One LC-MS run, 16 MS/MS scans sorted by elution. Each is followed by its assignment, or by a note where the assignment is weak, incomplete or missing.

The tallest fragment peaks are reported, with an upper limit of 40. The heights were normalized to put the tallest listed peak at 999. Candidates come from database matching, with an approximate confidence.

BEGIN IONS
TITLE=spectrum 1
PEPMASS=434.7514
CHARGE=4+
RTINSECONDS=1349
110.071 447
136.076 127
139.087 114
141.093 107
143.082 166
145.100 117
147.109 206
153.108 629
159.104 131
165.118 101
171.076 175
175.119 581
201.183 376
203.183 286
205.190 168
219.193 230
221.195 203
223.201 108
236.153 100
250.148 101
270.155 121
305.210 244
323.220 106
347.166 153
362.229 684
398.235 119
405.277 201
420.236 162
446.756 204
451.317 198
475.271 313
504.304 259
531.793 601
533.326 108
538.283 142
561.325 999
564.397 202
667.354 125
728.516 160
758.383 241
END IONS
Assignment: [iTRAQ8plex]-GAAGLP[Oxidation]GP[Oxidation]K[iTRAQ8plex]GDR (confidence 75%)
Fragment annotation:
175.119  y1
347.166  y3
446.756  y5(2+)
475.271  y6(2+)
531.793  y7(2+)
362.229  b1
504.304  b3
561.325  b4
405.277  a2
143.082  internal AA
171.076  internal P[Oxidation]G
305.210  tag ion

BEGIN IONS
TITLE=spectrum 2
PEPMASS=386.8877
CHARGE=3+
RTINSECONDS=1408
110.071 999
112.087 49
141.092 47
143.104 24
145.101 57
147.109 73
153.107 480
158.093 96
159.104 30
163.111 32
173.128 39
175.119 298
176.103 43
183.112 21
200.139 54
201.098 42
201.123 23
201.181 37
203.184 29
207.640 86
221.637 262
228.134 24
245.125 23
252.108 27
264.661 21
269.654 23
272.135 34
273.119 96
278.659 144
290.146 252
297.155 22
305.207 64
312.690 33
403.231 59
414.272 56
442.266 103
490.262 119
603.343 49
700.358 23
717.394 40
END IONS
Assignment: [iTRAQ8plex]-HNLSLN[Deamidated]R (confidence 99%)
Molecular formula: C42[13C]7H83N16[15N]O15
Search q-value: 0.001
Fragment annotation:
175.119  y1
290.146  y2
403.231  y3
490.262  y4
603.343  y5
717.394  y6
442.266  b1
221.637  b1(2+)
278.659  b2(2+)
158.093  y1-17
272.135  y2-18
273.119  y2-17
700.358  y6-17
269.654  b2-18(2+)
414.272  a1
173.128  internal LS-28
183.112  internal LS-18
200.139  internal NL-28
201.123  internal LS
228.134  internal NL
110.071  immonium H
112.087  immonium R-17

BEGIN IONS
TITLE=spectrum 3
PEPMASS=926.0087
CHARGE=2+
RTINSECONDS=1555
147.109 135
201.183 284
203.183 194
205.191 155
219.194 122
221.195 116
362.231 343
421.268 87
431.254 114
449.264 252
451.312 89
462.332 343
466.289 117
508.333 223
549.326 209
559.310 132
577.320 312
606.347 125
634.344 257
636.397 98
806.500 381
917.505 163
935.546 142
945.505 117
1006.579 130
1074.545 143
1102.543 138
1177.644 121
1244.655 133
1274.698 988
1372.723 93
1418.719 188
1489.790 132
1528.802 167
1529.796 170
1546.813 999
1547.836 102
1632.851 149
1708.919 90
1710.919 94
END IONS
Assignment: unassigned

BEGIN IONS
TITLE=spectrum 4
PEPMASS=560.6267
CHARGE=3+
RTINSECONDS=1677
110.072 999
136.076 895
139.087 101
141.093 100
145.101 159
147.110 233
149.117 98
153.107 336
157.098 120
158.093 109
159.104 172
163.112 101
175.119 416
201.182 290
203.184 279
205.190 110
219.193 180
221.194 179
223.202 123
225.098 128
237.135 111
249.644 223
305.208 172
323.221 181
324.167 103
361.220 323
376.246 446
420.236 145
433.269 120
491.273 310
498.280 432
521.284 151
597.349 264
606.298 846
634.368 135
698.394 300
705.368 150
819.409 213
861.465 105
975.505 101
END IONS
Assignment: [iTRAQ8plex]-AN[Deamidated]DVNYTVHSVR (confidence 99%)
Molecular formula: C65[13C]7H114N21[15N]O24
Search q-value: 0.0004
Fragment annotation:
175.119  y1
361.220  y3
498.280  y4
249.644  y4(2+)
597.349  y5
698.394  y6
861.465  y7
975.505  y8
376.246  b1
491.273  b2
606.298  b3
705.368  b4
819.409  b5
158.093  y1-17
225.098  internal HS
237.135  internal VH
324.167  internal VHS
110.072  immonium H
136.076  immonium Y

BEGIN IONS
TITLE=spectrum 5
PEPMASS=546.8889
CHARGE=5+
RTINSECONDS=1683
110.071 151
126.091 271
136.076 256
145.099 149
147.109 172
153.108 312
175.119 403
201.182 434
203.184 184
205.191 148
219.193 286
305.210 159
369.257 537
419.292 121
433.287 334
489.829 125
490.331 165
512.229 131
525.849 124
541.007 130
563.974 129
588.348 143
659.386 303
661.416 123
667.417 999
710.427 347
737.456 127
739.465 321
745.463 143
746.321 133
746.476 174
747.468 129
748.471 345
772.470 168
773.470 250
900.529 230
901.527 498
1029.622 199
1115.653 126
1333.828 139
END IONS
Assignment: [iTRAQ8plex]-TAQEHDK[iTRAQ8plex]RDPVVAYYC[Propionamide]R (confidence 35%)
Fragment annotation:
175.119  y1
512.229  y3
746.321  y5
563.974  b9(3+)
110.071  immonium H
136.076  immonium Y
305.210  tag ion

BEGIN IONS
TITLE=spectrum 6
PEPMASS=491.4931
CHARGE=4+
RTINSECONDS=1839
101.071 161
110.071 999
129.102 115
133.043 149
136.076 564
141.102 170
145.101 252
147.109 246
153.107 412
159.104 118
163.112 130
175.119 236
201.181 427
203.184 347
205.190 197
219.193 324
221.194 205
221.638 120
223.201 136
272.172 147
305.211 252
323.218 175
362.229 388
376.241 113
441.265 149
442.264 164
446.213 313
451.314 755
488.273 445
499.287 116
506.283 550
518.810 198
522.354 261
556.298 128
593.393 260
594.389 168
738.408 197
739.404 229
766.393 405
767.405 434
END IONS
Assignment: [iTRAQ8plex]-GHYN[Deamidated]NVSC[Carbamidomethyl]AVFHPR (confidence 25%) / [iTRAQ8plex]-GHYNN[Deamidated]VSC[Carbamidomethyl]AVFHPR (confidence 25%)
Localization is not certain.
Fragment annotation for the first candidate:
175.119  y1
272.172  y2
556.298  y4
362.229  b1
499.287  b2
446.213  b5(2+)
110.071  immonium H
133.043  immonium C(cam)
136.076  immonium Y
305.211  tag ion

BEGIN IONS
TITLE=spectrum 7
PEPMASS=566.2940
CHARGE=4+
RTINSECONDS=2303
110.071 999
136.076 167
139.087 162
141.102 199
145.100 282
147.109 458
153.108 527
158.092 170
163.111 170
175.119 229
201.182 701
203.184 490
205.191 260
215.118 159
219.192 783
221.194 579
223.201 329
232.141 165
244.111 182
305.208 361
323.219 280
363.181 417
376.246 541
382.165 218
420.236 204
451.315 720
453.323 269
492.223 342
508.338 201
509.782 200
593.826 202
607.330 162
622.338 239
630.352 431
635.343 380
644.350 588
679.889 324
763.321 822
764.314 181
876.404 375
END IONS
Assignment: [iTRAQ8plex]-ASSGSPARPATVLGT[Dehydrated]MEMGR (confidence 85%)
Molecular formula: C87[13C]7H160N29[15N]O30S2
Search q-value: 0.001
Fragment annotation:
175.119  y1
232.141  y2
363.181  y3
492.223  y4
763.321  y7
382.165  y7(2+)
876.404  y8
376.246  b1
607.330  b4
509.782  b8(2+)
593.826  b10(2+)
644.350  b11(2+)
158.092  y1-17
635.343  b11-18(2+)

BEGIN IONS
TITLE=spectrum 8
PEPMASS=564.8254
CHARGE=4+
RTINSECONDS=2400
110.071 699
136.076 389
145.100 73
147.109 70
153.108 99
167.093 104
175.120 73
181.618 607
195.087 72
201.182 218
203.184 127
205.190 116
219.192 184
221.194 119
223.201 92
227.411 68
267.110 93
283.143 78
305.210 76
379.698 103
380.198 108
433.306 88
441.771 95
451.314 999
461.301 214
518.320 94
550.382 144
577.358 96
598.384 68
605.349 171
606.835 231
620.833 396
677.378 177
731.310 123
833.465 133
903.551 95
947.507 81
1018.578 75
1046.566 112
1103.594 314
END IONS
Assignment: unidentified

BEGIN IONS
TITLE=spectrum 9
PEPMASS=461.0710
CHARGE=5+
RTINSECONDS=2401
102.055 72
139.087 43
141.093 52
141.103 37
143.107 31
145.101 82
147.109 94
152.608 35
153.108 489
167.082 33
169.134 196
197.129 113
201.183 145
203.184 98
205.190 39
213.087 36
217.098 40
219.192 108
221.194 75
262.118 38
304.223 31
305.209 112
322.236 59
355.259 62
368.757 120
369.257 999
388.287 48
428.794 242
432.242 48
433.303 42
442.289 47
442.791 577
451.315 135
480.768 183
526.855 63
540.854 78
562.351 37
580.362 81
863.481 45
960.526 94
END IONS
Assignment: [iTRAQ8plex]-K[iTRAQ8plex]FPVFNPAT[Dehydrated]EEK[iTRAQ8plex] (confidence 70%) / [iTRAQ8plex]-K[iTRAQ8plex]FPVFNPATE[Dehydrated]EK[iTRAQ8plex] (confidence 20%)
Localization is not certain.
Fragment annotation for the first candidate:
451.315  y1
580.362  y2
863.481  y5
432.242  y5(2+)
960.526  y6
480.768  y6(2+)
369.257  b1(2+)
442.791  b2(2+)
540.854  b4(2+)
562.351  y2-18
169.134  internal PV-28
197.129  internal PV
213.087  internal T[Dehydrated]E
262.118  internal FN
102.055  immonium E
305.209  tag ion

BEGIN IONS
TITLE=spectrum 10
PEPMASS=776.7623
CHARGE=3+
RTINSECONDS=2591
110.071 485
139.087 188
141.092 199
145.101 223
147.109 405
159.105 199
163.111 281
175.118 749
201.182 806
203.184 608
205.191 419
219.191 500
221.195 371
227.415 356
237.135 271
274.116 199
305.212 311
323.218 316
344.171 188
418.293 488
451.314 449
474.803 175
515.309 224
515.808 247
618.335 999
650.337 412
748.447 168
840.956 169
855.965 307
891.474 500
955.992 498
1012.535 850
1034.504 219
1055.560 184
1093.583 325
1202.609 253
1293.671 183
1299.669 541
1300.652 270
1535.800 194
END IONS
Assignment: [iTRAQ8plex]-LETGAPRPPATVTN[Deamidated]AVSWR (confidence 75%)
Fragment annotation:
175.118  y1
618.335  y5
1202.609  y11
1299.669  y12
650.337  y12(2+)
840.956  y16(2+)
955.992  y18(2+)
418.293  b1
515.309  b7(2+)
855.965  b14(2+)
891.474  b15(2+)
344.171  y2-17
1535.800  y14-17
305.212  tag ion
515.808  b7(2+) isotope

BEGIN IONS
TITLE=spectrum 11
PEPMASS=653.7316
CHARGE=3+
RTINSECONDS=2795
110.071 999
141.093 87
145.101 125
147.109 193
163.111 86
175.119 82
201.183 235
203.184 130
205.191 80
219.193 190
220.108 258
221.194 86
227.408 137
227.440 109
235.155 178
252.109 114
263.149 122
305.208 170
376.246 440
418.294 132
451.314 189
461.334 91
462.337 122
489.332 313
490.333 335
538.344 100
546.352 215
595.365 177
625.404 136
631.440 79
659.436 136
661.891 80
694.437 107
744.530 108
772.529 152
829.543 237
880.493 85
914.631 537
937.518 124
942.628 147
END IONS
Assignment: unidentified

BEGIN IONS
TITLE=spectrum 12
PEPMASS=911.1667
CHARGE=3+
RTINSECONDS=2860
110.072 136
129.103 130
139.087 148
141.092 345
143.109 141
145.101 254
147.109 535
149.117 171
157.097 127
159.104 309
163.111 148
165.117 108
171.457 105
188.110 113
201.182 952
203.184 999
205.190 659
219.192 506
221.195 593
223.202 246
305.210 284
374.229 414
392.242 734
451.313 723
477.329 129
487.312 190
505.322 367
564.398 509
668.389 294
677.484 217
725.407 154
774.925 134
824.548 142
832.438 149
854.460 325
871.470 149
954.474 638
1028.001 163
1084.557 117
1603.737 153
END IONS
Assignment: [iTRAQ8plex]-SIYGEK[iTRAQ8plex]FDDEN[Deamidated]FILK[iTRAQ8plex] (confidence 98%)
Molecular formula: C105[13C]21H195N26[15N]3O37
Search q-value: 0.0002
Fragment annotation:
451.313  y1
564.398  y2
677.484  y3
824.548  y4
392.242  b1
505.322  b2
668.389  b3
725.407  b4
854.460  b5
774.925  b8(2+)
832.438  b9(2+)
954.474  b11(2+)
1028.001  b12(2+)
1084.557  b13(2+)
487.312  b2-18
477.329  a2
305.210  tag ion

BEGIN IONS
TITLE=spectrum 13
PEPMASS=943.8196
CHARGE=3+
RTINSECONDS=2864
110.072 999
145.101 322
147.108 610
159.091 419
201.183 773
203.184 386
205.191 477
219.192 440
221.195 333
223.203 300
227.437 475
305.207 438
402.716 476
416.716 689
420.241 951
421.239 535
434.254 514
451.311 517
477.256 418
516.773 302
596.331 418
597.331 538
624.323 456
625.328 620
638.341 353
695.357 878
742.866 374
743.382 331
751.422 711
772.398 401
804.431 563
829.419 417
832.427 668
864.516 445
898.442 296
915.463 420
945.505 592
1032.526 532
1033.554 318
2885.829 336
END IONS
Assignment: [iTRAQ8plex]-EGFGHLSPTGNTEFWLGNEK[iTRAQ8plex] via the M+1 peak (confidence 85%)
Molecular formula: C114[13C]14H190N32[15N]2O38
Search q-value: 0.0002
Fragment annotation:
451.311  y1
751.422  y4
864.516  y5
434.254  b1
638.341  b3
695.357  b4
832.427  b5
416.716  b5(2+)
945.505  b6
1032.526  b7
516.773  b7(2+)
1033.554  y6-17
742.866  b12-18(2+)
804.431  a5
110.072  immonium H
159.091  immonium W

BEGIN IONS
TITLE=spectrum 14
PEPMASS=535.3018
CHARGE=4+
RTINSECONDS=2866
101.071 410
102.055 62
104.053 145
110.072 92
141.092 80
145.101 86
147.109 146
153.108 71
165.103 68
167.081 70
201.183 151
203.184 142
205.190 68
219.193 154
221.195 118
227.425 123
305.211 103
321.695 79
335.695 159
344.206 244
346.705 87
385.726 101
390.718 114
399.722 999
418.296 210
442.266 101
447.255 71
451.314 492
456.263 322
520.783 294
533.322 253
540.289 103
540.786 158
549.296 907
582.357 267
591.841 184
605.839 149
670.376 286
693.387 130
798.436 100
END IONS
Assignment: [iTRAQ8plex]-LN[Deamidated]HQLEGLAFQMK[iTRAQ8plex] (confidence 99%)
Molecular formula: C82[13C]14H156N24[15N]2O26S
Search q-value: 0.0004
Fragment annotation:
451.314  y1
582.357  y2
418.296  b1
533.322  b2
670.376  b3
335.695  b3(2+)
798.436  b4
399.722  b4(2+)
456.263  b5(2+)
520.783  b6(2+)
549.296  b7(2+)
605.839  b8(2+)
693.387  y3-17
390.718  b4-18(2+)
447.255  b5-18(2+)
540.289  b7-18(2+)
540.786  b7-17(2+)
101.071  immonium Q
102.055  immonium E
104.053  immonium M
110.072  immonium H
305.211  tag ion

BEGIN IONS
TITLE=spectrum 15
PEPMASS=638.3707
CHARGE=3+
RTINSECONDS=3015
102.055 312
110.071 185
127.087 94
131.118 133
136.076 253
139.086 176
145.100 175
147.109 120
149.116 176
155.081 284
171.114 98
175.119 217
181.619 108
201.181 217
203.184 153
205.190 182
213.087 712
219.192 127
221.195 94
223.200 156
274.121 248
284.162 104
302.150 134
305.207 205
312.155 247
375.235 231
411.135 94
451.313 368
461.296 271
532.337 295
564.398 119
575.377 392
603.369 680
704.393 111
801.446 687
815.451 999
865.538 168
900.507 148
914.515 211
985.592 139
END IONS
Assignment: no confident match

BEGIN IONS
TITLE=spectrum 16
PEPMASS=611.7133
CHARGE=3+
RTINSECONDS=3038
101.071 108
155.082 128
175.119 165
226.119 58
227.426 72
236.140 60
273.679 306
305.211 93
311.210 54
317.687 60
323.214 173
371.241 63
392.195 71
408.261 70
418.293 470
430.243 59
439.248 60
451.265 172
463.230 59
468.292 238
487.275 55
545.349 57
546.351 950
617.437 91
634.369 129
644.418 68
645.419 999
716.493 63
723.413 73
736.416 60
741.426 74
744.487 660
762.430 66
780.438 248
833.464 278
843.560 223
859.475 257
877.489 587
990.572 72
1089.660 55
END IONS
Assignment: [iTRAQ8plex]-IQVVVLPGAT[Dehydrated]TPPVR (confidence 45%) / [iTRAQ8plex]-IQVVVLPGATT[Dehydrated]PPVR (confidence 45%)
Localization is not certain.
Fragment annotation for the first candidate:
175.119  y1
371.241  y3
468.292  y4
723.413  y7
780.438  y8
877.489  y9
439.248  y9(2+)
990.572  y10
418.293  b1
546.351  b2
645.419  b3
744.487  b4
843.560  b5
451.265  y4-17
634.369  y6-18
317.687  y6-18(2+)
762.430  y8-18
859.475  y9-18
430.243  y9-18(2+)
487.275  y10-17(2+)
617.437  a3
716.493  a4
155.082  internal PG
226.119  internal PGA
101.071  immonium Q
305.211  tag ion

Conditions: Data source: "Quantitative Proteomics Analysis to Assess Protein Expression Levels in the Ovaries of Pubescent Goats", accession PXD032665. The sample was obtained from Capra hircus. Sample details: strain: Anhui white goat; material: ovary; itraq mix: prepubertal and pubertal ovaries. Proteins were subjected to digestion with trypsin. The experiment used Q Exactive HF as its mass spectrometer.